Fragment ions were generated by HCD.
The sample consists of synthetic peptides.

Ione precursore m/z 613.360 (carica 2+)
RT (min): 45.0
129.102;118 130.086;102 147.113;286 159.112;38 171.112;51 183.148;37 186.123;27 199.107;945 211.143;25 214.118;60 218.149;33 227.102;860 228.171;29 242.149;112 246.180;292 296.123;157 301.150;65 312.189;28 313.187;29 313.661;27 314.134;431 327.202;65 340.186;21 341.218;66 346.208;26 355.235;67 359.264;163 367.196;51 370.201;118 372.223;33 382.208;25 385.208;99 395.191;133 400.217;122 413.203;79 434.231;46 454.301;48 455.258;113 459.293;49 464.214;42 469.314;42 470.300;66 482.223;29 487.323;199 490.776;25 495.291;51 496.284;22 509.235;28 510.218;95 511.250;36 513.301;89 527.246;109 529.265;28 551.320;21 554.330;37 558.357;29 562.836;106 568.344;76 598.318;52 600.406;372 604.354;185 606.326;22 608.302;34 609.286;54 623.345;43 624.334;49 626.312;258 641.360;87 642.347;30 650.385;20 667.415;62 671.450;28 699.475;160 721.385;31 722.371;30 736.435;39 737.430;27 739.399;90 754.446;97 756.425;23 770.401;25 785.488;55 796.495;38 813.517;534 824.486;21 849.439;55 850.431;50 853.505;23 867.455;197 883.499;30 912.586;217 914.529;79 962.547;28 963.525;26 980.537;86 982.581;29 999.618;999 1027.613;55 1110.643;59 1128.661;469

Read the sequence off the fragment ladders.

Charge 2+ and m/z 613.360 put the neutral mass of the precursor at 1224.705 Da.

For the y series, read from the C-terminus and start from water plus a proton (19.018):
y1 147.113: +128.095 = K
y2 246.180: +99.067 = V
y3 359.264: +113.084 = L/I
y4 487.323: +128.059 = Q
y5 600.406: +113.083 = L/I
y6 699.475: +99.069 = V
y7 813.517: +114.042 = N
y8 912.586: +99.069 = V
y9 999.618: +87.032 = S
y10 1128.661: +129.043 = E
Delta (MH+ - last y): 97.05 = P

b ladder, read from the N-terminal end, beginning with a proton (1.007):
b2 227.102: +226.095 = possibly E + P (order not shown)
b3 314.134: +87.032 = S
b4 413.203: +99.069 = V
b5 527.246: +114.043 = N
b6 626.312: +99.066 = V
b7 739.399: +113.087 = L/I
b8 867.455: +128.056 = Q
b9 980.537: +113.082 = L/I
Final b -> MH+ less water: 227.17 = possibly K + V (order not shown)

Match: PESVNVLQIVK, calculated mass 1224.708 Da. Caveat: nothing in these steps tells L from I.

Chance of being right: 99%
Fragment assignments: 147.113 (y1), 246.180 (y2), 359.264 (y3), 487.323 (y4), 600.406 (y5), 699.475 (y6), 813.517 (y7), 912.586 (y8), 999.618 (y9), 1128.661 (y10), 227.102 (b2), 314.134 (b3), 413.203 (b4), 527.246 (b5), 626.312 (b6), 739.399 (b7), 867.455 (b8), 980.537 (b9), 129.102 (y1-H2O), 130.086 (y1-NH3), 228.171 (y2-H2O), 469.314 (y4-H2O), 470.300 (y4-NH3), 796.495 (y7-NH3), 1110.643 (y10-H2O), 296.123 (b3-H2O), 395.191 (b4-H2O), 509.235 (b5-H2O), 510.218 (b5-NH3), 608.302 (b6-H2O), 609.286 (b6-NH3), 721.385 (b7-H2O), 722.371 (b7-NH3), 849.439 (b8-H2O), 850.431 (b8-NH3), 199.107 (a2), 385.208 (a4), 598.318 (a6), 604.354 (p-H2O++), 186.123 (internal VN-CO), 214.118 (internal VN), 242.149 (internal LQ), 301.150 (internal SVN), 313.187 (internal VNV), 327.202 (internal NVL), 341.218 (internal VLQ), 355.235 (internal LQI), 400.217 (internal SVNV), 454.301 (internal VLQI), 455.258 (internal NVLQ)